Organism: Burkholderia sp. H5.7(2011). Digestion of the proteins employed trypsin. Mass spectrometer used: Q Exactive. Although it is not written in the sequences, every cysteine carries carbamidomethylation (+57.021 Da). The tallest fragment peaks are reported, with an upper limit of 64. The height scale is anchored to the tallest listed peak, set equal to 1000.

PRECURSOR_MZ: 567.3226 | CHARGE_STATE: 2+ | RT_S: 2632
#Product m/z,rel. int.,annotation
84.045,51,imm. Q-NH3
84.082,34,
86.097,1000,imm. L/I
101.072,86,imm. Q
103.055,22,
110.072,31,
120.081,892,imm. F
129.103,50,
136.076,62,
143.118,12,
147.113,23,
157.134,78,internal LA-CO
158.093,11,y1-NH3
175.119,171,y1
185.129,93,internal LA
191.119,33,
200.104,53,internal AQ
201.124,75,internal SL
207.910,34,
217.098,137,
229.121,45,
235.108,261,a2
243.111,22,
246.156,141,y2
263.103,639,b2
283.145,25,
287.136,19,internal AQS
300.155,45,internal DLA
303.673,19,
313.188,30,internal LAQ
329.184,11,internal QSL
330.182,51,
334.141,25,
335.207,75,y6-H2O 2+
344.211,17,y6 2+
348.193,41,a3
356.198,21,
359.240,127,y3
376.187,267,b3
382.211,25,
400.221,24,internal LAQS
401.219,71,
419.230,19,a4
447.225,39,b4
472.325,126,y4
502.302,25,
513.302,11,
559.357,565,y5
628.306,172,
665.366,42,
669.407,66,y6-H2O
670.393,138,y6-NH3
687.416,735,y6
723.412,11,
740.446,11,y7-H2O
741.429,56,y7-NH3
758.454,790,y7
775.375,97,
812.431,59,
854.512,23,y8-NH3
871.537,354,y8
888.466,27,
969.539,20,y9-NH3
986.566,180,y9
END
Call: FDLAQSLIAR (prob. 99%)
Elemental formula: C51H84N14O15 | Theoretical neutral mass: 1132.6241 Da | Matched intensity: 86% | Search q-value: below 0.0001